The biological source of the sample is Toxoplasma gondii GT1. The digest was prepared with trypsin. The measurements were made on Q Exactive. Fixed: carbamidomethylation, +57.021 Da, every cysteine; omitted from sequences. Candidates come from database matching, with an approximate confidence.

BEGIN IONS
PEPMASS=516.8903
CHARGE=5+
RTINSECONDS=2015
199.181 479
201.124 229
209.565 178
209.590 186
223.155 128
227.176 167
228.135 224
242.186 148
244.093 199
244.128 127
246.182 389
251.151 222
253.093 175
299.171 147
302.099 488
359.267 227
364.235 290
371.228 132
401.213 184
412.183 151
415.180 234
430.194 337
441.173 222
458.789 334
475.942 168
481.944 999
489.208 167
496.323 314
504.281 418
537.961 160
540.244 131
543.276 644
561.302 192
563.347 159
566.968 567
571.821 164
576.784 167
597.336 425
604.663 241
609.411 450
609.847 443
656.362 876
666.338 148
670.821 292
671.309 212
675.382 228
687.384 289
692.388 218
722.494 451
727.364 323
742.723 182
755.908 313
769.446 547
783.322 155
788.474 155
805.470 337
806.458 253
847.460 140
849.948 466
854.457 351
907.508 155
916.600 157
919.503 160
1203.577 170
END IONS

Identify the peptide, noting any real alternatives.
ILKDADLISTHDVQDGHIIHLVK
Estimated confidence: almost certain, 99%

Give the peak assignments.
246.182 y(2)+ | 359.267 y(3)+ | 496.323 y(4)+ | 609.411 y(5)+ | 722.494 y(6)+ | 458.789 y(8)++ | 687.384 y(12)++ | 755.908 y(13)++ | 504.281 y(13)+++ | 537.961 y(14)+++ | 849.948 y(15)++ | 566.968 y(15)+++ | 604.663 y(16)+++ | 742.723 y(20)+++ | 227.176 b(2)+ | 656.362 b(6)+ | 769.446 b(7)+ | 571.821 y(10)-NH3++ | 199.181 a(2)+ | 302.099 DAD internal | 364.235 HII internal | 415.180 DADL internal | 430.194 KDAD internal | 441.173 STHD internal

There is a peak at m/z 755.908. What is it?
That peak, m/z 755.908, is y(13)++: the last 13 residues (HDVQDGHIIHLVK), charge 2+.